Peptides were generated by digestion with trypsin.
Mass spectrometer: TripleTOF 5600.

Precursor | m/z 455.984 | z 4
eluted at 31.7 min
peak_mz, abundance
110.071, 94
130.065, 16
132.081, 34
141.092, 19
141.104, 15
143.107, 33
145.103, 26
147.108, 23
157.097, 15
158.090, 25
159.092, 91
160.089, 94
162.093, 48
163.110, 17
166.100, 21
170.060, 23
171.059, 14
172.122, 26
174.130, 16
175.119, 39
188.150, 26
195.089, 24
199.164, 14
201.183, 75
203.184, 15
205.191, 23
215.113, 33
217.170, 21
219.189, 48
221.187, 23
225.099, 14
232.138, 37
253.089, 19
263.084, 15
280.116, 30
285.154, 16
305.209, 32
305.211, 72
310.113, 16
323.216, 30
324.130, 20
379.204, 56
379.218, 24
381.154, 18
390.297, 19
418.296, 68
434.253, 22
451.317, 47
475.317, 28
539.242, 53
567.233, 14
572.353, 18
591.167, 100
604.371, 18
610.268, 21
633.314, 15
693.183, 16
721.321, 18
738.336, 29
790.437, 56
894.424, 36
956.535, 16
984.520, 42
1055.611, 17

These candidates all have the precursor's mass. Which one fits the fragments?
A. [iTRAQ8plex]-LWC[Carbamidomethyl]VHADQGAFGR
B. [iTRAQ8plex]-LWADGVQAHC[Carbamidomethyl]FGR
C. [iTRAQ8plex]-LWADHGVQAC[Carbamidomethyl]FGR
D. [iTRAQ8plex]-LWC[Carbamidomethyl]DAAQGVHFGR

Answer: C ([iTRAQ8plex]-LWADHGVQAC[Carbamidomethyl]FGR). Looking at matched b and y ions, we get 5 for A, 7 for B, 11 for C and 5 for D.

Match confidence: 99%
Peaks accounted for: 110.071 immonium H, 158.090 y(1)-NH3, 159.092 immonium W, 175.119 y(1), 215.113 y(2)-NH3, 232.138 y(2), 285.154 int(GVQ), 305.211 cleaved tag, 310.113 int(DHG), 324.130 int(ADH), 379.204 y(3), 381.154 int(ADHG), 390.297 a(1), 418.296 b(1), 539.242 y(4), 604.371 b(2), 610.268 y(5), 721.321 y(6)-NH3, 738.336 y(6), 790.437 b(4), 894.424 y(8), 984.520 b(6)